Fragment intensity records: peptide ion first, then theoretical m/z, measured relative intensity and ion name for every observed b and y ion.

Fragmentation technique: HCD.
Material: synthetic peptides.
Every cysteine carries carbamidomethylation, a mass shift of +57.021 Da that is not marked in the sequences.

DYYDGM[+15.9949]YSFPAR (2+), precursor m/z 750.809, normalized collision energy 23
mz:343.209 ab:100 y3
mz:611.763 ab:89 y10++
mz:1059.456 ab:76 y9
mz:279.098 ab:62 b2
mz:944.429 ab:49 y8
mz:740.373 ab:42 y6
mz:1222.520 ab:41 y10
mz:577.309 ab:40 y5
mz:490.277 ab:35 y4
mz:442.161 ab:17 b3
mz:761.245 ab:12 b6
mz:887.408 ab:12 y7
mz:1158.408 ab:11 b9
mz:557.188 ab:11 b4
mz:924.308 ab:11 b7
mz:1011.340 ab:8 b8
mz:175.119 ab:8 y1
mz:693.295 ab:5 y11++
mz:614.209 ab:5 b5
mz:246.156 ab:4 y2
mz:472.718 ab:3 y8++
mz:1326.498 ab:2 b11

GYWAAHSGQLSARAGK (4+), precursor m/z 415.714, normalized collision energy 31
mz:589.342 ab:100 y6
mz:702.426 ab:33 y7
mz:502.310 ab:31 y5
mz:556.302 ab:29 y11++
mz:415.746 ab:26 y8++
mz:974.538 ab:23 y10
mz:627.339 ab:21 y13++
mz:371.204 ab:17 y11+++
mz:487.773 ab:17 y10++
mz:418.562 ab:13 y13+++
mz:591.821 ab:13 y12++
mz:147.113 ab:13 y1
mz:295.174 ab:12 y6++
mz:887.506 ab:11 y9
mz:221.092 ab:9 b2
mz:351.716 ab:8 y7++
mz:394.883 ab:7 y12+++
mz:204.134 ab:5 y2
mz:444.257 ab:5 y9++
mz:431.272 ab:5 y4
mz:275.171 ab:4 y3
mz:830.484 ab:4 y8
mz:480.588 ab:1 y14+++
mz:407.171 ab:1 b3

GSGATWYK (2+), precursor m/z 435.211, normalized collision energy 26
mz:725.362 ab:100 y6
mz:597.303 ab:43 y4
mz:145.061 ab:33 b2
mz:310.176 ab:22 y2
mz:668.340 ab:21 y5
mz:496.255 ab:15 y3
mz:147.113 ab:13 y1
mz:406.701 ab:8 y7++
mz:273.119 ab:4 b4
mz:202.082 ab:2 b3
mz:299.155 ab:2 y4++
mz:334.674 ab:1 y5++
mz:374.167 ab:1 b5
mz:812.394 ab:1 y7
mz:560.246 ab:1 b6
mz:363.184 ab:1 y6++
mz:723.310 ab:1 b7

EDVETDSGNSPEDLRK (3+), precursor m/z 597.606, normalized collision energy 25
mz:659.815 ab:100 y12++
mz:724.337 ab:83 y13++
mz:609.291 ab:50 y11++
mz:551.778 ab:29 y10++
mz:773.871 ab:27 y14++
mz:245.077 ab:16 b2
mz:508.262 ab:10 y9++
mz:831.384 ab:6 y15++
mz:147.113 ab:6 y1
mz:344.145 ab:6 b3
mz:757.420 ab:6 y6
mz:422.730 ab:5 y7++
mz:379.214 ab:5 y6++
mz:416.298 ab:5 y3

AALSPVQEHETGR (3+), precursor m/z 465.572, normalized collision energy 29
mz:526.760 ab:100 y9++
mz:570.276 ab:69 y10++
mz:626.818 ab:17 y11++
mz:856.391 ab:13 y7
mz:143.081 ab:12 b2
mz:478.233 ab:10 y8++
mz:599.290 ab:9 y5
mz:728.332 ab:9 y6
mz:428.699 ab:6 y7++
mz:256.166 ab:6 b3
mz:462.231 ab:5 y4
mz:333.188 ab:4 y3
mz:343.198 ab:4 b4
mz:955.459 ab:3 y8
mz:1052.512 ab:3 y9
mz:662.336 ab:3 y12++
mz:232.140 ab:1 y2
mz:175.119 ab:1 y1
mz:300.148 ab:1 y5++
mz:364.670 ab:1 y6++
mz:1139.544 ab:1 y10

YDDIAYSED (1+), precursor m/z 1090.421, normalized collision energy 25
mz:578.246 ab:100 b5
mz:394.124 ab:60 b3
mz:741.309 ab:51 b6
mz:513.183 ab:43 y4
mz:584.220 ab:29 y5
mz:350.119 ab:27 y3
mz:507.209 ab:26 b4
mz:828.341 ab:20 b7
mz:263.087 ab:15 y2
mz:957.384 ab:13 b8
mz:279.098 ab:4 b2
mz:812.331 ab:2 y7

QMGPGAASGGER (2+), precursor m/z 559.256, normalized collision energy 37
mz:858.406 ab:100 y10
mz:576.274 ab:100 y6
mz:704.332 ab:59 y8
mz:505.237 ab:54 y5
mz:801.385 ab:47 y9
mz:175.119 ab:35 y1
mz:647.311 ab:32 y7
mz:401.196 ab:26 y9++
mz:418.204 ab:18 y4
mz:989.447 ab:7 y11
mz:317.128 ab:6 b3

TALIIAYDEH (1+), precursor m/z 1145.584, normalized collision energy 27
mz:634.247 ab:100 y5
mz:563.210 ab:83 y4
mz:399.260 ab:68 b4
mz:747.331 ab:51 y6
mz:286.176 ab:45 b3
mz:583.381 ab:44 b6
mz:400.146 ab:41 y3
mz:512.344 ab:35 b5
mz:156.077 ab:27 y1
mz:285.119 ab:17 y2
mz:990.514 ab:17 b9
mz:860.415 ab:16 y7
mz:861.472 ab:16 b8
mz:746.445 ab:15 b7
mz:973.499 ab:14 y8

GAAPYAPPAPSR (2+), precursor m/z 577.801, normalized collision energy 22
mz:478.253 ab:100 y9++
mz:624.346 ab:49 y6
mz:531.256 ab:29 b6
mz:513.772 ab:16 y10++
mz:695.383 ab:7 y7
mz:955.500 ab:7 y9
mz:200.103 ab:4 b3
mz:460.219 ab:4 b5
mz:312.677 ab:4 y6++
mz:858.447 ab:3 y8
mz:359.204 ab:2 y3
mz:527.294 ab:2 y5
mz:796.399 ab:1 b9
mz:297.156 ab:1 b4
mz:129.066 ab:1 b2
mz:348.195 ab:1 y7++
mz:628.309 ab:1 b7
mz:430.241 ab:1 y4
mz:429.727 ab:1 y8++
mz:1026.537 ab:1 y10
mz:175.119 ab:1 y1
mz:725.362 ab:1 b8
mz:980.484 ab:1 b11